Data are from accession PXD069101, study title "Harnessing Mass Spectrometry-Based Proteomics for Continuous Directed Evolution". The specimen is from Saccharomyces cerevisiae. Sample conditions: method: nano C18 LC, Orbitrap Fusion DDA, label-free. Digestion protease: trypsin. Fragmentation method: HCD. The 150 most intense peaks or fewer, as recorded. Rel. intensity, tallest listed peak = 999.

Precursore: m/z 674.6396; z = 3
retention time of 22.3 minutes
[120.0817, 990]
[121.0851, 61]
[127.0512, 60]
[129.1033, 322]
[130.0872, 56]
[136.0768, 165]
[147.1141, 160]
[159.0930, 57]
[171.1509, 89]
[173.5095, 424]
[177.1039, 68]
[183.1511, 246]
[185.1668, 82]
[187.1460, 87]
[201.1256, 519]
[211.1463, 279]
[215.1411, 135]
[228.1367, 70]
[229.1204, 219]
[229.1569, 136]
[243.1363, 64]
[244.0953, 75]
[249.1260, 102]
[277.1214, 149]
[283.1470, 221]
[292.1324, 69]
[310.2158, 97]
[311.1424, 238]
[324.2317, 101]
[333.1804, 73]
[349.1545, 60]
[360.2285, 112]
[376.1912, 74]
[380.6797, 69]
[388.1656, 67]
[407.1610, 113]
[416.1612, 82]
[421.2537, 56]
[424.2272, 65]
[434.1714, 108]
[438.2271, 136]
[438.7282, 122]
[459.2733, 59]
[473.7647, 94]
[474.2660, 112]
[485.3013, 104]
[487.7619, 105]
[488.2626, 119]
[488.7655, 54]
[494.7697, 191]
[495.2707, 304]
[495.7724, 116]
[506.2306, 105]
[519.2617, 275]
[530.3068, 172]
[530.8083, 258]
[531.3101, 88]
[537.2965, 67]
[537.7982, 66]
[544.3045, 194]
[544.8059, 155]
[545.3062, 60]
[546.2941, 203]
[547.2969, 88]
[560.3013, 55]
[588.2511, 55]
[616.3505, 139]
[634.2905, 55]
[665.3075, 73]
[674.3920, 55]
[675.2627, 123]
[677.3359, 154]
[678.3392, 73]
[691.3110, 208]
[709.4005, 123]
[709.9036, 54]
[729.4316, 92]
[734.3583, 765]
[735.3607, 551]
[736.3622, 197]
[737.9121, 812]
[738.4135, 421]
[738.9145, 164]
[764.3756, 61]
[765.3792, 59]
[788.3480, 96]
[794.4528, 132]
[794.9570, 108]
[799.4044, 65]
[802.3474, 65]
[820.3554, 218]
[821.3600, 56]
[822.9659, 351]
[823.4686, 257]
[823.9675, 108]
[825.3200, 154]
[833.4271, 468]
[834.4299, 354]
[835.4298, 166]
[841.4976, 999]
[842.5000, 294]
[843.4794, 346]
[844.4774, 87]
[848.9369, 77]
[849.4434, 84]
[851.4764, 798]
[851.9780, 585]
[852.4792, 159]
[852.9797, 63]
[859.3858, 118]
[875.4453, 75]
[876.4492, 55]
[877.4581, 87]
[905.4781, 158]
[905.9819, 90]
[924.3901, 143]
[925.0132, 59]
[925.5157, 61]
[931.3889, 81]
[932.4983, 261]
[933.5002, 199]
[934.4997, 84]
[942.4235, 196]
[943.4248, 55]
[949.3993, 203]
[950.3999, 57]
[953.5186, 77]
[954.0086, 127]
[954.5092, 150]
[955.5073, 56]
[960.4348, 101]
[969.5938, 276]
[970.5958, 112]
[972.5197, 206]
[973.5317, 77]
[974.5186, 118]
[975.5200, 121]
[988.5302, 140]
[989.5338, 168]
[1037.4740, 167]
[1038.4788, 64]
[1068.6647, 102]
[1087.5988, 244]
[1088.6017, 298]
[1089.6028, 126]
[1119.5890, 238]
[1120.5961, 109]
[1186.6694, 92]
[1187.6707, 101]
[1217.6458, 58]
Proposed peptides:
- MGADHYIATLEEGDWGEK: high
Mods: none
Formula: C88H128N22O31S
Precursor mass error: +6.6 ppm
Explained intensity: 10%
Cleavages seen: 10 of 17
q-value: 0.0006
Protein: NADP-dependent alcohol dehydrogenase 6 (ADH6, Q04894)
Residues: 222-239
Species: Saccharomyces cerevisiae
Precursor neutral mass: 2020.897 Da
Assigned peaks:
y1-H2O	129.1033
y4	519.2617
y7	820.3554
y6	691.3110
y8	949.3993
b9-H2O	942.4235
imm Y	136.0768
y1	147.1141
b8	859.3858
b9	960.4348
b7	788.3480
y8-H2O	931.3889
y3	333.1804
y7-H2O	802.3474
imm W	159.0930
y8 13C	950.3999
y1-NH3	130.0872
y7 13C	821.3600
y5	634.2905
b9-H2O 13C	943.4248